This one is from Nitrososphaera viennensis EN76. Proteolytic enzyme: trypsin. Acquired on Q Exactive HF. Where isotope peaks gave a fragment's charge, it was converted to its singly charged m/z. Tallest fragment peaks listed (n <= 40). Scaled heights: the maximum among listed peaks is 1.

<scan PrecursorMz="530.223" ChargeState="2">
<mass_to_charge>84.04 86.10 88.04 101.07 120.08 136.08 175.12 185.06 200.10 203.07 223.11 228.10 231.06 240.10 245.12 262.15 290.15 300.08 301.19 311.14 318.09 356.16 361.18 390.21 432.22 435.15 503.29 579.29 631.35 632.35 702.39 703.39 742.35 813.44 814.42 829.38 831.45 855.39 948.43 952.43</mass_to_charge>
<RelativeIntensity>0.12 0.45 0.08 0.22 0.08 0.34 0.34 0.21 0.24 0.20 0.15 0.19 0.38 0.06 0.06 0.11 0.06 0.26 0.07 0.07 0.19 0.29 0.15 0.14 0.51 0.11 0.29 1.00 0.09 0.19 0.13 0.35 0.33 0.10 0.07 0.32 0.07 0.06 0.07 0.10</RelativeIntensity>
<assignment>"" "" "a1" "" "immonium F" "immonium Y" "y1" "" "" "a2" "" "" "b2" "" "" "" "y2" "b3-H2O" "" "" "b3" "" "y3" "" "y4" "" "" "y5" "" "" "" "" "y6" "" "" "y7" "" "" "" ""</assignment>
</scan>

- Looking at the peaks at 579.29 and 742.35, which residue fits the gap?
  Observed difference: 163.06. Matching residue: tyrosine (Y). Residue mass: 163.06.

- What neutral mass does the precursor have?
  By the relation M = (m/z − 1.00728) × 2, M is 1058.431 Da.

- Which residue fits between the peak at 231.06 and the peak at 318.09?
  The match is serine (S): gap 87.03, residue mass 87.03.

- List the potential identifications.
  DDSYFAADR
Assignment confidence: very strong